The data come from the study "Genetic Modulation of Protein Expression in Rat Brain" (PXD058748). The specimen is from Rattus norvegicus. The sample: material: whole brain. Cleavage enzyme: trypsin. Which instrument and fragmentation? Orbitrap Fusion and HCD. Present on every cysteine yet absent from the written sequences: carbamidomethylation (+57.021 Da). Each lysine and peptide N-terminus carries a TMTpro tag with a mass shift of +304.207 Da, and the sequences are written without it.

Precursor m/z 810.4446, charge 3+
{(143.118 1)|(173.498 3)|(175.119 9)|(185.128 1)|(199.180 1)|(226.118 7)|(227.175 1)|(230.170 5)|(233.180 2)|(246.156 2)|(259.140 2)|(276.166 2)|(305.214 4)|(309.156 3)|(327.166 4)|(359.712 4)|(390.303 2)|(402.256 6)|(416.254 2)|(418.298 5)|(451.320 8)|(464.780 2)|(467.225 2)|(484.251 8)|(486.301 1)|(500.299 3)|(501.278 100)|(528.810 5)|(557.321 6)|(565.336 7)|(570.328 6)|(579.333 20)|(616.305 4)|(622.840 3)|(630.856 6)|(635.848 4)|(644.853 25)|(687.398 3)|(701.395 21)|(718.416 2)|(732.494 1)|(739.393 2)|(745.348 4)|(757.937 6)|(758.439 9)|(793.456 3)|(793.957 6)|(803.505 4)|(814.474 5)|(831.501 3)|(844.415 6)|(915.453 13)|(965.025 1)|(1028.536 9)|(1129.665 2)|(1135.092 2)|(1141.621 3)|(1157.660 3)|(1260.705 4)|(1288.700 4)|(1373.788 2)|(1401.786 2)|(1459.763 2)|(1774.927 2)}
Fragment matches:
  175.119 y1
  185.128 int LA
  199.180 int LL-CO
  226.118 int PQ
  227.175 int LL
  259.140 y2-NH3
  276.166 y2
  305.214 whole tag
  309.156 int PQT-H2O
  327.166 int PQT
  359.712 b3++
  416.254 b4++
  464.780 b5++
  484.251 y4-NH3
  500.299 b6++
  501.278 y4
  528.810 b7++
  570.328 b8-H2O++
  579.333 b8++
  616.305 y5
  635.848 b9-H2O++
  644.853 b9++
  701.395 b10++
  718.416 b3
  745.348 y6
  757.937 b11++
  758.439 b11++ iso1
  793.456 b12++
  793.957 b12++ iso1
  803.505 a4
  814.474 b4-NH3
  831.501 b4
  844.415 y7
  915.453 y8
  965.025 b15++
  1028.536 y9
  1129.665 a8
  1141.621 y10
  1157.660 b8
  1260.705 a9
  1288.700 b9
  1373.788 a10
  1401.786 b10
Candidate: REQIPAGTMLLAVEDPQTR
Confidence in the match: 99%
Other contenders: none close
Explained intensity: 82%; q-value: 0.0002; Species: Rattus norvegicus; Neutral mass: 2428.312 Da; Order not shown by the fragments: R1-Q3, P16-Q17